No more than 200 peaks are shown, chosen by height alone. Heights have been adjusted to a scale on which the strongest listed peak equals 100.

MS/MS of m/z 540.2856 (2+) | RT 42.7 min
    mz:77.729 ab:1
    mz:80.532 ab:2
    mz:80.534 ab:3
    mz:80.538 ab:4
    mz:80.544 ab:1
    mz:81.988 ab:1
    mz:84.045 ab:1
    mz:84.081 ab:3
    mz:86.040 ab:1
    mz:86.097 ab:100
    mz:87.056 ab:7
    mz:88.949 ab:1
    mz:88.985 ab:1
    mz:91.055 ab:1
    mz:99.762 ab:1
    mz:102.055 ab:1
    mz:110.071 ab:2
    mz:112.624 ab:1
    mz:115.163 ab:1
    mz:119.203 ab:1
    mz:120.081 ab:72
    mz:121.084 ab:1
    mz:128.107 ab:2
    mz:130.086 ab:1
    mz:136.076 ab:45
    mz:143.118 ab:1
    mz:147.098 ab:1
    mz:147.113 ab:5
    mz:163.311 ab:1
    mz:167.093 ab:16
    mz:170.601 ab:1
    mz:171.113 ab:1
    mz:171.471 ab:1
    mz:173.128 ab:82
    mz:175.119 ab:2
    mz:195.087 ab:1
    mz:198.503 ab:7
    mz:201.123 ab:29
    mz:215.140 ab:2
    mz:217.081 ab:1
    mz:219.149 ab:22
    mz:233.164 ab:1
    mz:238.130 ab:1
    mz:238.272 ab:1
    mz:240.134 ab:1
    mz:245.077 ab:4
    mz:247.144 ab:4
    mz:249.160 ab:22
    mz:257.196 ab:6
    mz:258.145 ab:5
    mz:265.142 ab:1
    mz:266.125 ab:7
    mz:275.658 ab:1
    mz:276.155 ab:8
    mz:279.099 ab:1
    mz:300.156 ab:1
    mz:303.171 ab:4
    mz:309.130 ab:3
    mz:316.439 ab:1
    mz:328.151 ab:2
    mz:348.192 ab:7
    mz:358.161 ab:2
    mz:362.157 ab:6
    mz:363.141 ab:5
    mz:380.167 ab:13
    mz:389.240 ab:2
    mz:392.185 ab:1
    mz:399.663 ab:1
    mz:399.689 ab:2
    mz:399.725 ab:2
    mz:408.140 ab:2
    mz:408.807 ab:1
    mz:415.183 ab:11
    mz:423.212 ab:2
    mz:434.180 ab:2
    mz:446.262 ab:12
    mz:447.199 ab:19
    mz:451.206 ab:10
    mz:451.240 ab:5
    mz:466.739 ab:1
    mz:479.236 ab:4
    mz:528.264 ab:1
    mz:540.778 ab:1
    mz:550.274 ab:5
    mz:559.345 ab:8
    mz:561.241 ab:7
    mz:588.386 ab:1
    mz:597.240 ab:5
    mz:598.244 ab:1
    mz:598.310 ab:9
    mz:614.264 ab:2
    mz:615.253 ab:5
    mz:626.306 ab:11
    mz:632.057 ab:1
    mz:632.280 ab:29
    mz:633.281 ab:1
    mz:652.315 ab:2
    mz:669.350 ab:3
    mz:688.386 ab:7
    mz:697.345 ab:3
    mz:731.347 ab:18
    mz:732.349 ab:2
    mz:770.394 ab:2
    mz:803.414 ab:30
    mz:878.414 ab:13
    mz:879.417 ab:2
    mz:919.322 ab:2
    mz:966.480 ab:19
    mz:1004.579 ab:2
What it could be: {"IYDELGIEK": 0.99}
Modified residues: none; Calculated mass: 1078.5546 Da; Cleavages seen: 8 of 8; Residues the ladder does not order: none
Assignments:
m/z 86.097: imm L/I
m/z 136.076: imm Y
m/z 803.414: y7
m/z 249.160: a2
m/z 966.480: y8
m/z 446.262: y4
m/z 415.183: internal-DELG
m/z 559.345: y5
m/z 276.155: y2
m/z 688.386: y6
m/z 258.145: y2-H2O
m/z 147.113: y1
m/z 84.081: imm K-NH3
m/z 408.140: internal-YDE
m/z 358.161: internal-DEL
m/z 389.240: y3
m/z 84.045: imm E-H2O
m/z 102.055: imm E
m/z 130.086: y1-NH3
m/z 392.185: b3
m/z 300.156: internal-ELG

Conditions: The sample material stems from Schistosoma mansoni. Recorded for this sample: material: esophageal fragment; time: adult, 45 days after mouse infection. The digest was prepared with trypsin.